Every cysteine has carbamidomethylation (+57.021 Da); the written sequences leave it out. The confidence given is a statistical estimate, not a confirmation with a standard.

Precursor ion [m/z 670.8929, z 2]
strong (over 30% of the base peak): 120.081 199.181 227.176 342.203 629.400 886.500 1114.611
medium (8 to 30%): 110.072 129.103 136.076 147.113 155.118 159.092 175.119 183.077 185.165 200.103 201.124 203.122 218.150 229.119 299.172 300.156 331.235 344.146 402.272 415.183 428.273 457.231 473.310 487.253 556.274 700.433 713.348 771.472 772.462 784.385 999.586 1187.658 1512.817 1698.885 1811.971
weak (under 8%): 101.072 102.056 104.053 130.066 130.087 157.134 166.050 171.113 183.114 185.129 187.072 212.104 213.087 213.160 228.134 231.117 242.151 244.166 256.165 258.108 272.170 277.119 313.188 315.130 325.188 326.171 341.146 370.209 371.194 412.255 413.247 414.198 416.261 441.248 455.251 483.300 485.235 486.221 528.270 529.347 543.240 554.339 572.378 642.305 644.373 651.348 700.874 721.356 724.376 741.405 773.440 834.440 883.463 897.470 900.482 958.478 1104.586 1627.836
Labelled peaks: y1 +K = 147.113, y2 +A = 218.150, y3 +L = 331.235, y4 +A = 402.272, y5 +A = 473.310, y6 +V = 572.378, y7 +G = 629.400, y8 +A = 700.433, y9 +A = 771.472, y10 +D = 886.500, y11 +L = 999.586, y12 +D = 1114.611, b2 +LL = 227.176, b3 +D = 342.203, y1-H2O = 129.103, y1-NH3 = 130.087, y2-NH3 = 201.124, a2 = 199.181, internal AL-CO = 157.134, internal VA = 171.113, internal AL = 185.129, internal DA = 187.072, internal AAG = 200.103, internal AGV = 228.134, internal LD = 229.119, internal VAA = 242.151, internal AAL = 256.165, internal DAA = 258.108, internal AAGV = 299.172, internal LDA = 300.156, internal DAAG = 315.130, internal DLD = 344.146, internal LDAA = 371.194, internal DLDA = 415.183, internal LDLD = 457.231
Peptide: LLDLDAAGVAALAK
Match confidence: very strong, 99%
PTMs: none
Formula: C60H105N15O19
Precursor mass error: +0.1 ppm
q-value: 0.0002
Protein: Aminodeoxyfutalosine deaminase (add2, A0ABY3YY86)
Residues: 321-334

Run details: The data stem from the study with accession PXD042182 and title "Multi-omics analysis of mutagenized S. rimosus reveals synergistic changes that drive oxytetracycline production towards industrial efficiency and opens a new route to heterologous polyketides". This sample is of Streptomyces rimosus subsp. rimosus origin. Experimental condition: material: cells. Proteins were subjected to digestion with trypsin. Acquired on Q Exactive HF. Peaks come from MaxQuant's processed lists, in which most multiply charged fragments are given as 1+.